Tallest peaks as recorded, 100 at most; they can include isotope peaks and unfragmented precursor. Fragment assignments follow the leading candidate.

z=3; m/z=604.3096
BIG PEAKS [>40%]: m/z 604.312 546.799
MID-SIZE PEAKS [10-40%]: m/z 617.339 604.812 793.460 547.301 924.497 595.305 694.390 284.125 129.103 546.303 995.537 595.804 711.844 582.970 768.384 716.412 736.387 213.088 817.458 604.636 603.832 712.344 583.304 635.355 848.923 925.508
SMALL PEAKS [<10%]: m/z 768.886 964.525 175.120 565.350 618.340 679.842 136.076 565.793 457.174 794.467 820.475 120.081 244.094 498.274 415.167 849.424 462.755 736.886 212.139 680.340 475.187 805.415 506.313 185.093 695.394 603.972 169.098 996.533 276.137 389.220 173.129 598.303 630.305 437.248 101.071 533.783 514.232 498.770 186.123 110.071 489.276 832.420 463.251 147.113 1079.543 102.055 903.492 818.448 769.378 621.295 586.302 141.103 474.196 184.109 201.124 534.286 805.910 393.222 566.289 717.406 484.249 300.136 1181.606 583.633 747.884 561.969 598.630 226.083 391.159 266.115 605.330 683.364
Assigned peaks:
immonium E	102.055
immonium F	120.081
immonium Y	136.076
y1	175.120
b2-CH4SO	212.139
b2	276.137
b3	389.220
y3	393.222
y8^2+	484.249
y4-NH3	489.276
y4	506.313
y9^2+	565.793
y9^2+ iso1	566.289
prec-CH4SO^3+	582.970
prec-CH4SO^3+ iso1	583.304
prec-CH4SO^3+ iso2	583.633
prec-H2O^3+	598.303
y5-H2O	617.339
y5-H2O iso1	618.340
y10-H2O^2+	621.295
y10^2+	630.305
y5	635.355
y11-CH4SO^2+	679.842
y11-CH4SO^2+ iso1	680.340
y11^2+	711.844
y11^2+ iso1	712.344
y12-CH4SO^2+	736.387
y12-CH4SO^2+ iso1	736.886
y12^2+	768.384
y12^2+ iso1	768.886
y7	820.475
y13^2+	832.420
Peptide: M[+15.9949]KLYEYM[+15.9949]GKELFAR (prob. 90%)
Chemical formula: C82H127N19O23S2 | Calculated monoisotopic mass: 1809.8794 Da | Error: +15.2 ppm | Matched intensity: 27% | Bond coverage: 11 of 13 | Protein match: Succinate--CoA ligase [ADP-forming] subunit beta (sucC, A0A1M6BK30)

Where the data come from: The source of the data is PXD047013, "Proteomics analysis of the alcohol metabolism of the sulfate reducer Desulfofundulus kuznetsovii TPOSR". The biological material was derived from Desulfofundulus sp. TPOSR. Conditions of this sample: strain: TPOSR (DSM 110707); genome: GCF_011393055.1; material: cells; treatment: lactate (20 mM) as electron donor; time: mid-exponential phase. Digest: trypsin. The peptide ions were fragmented by HCD; the mass spectrometer was Orbitrap Exploris 480.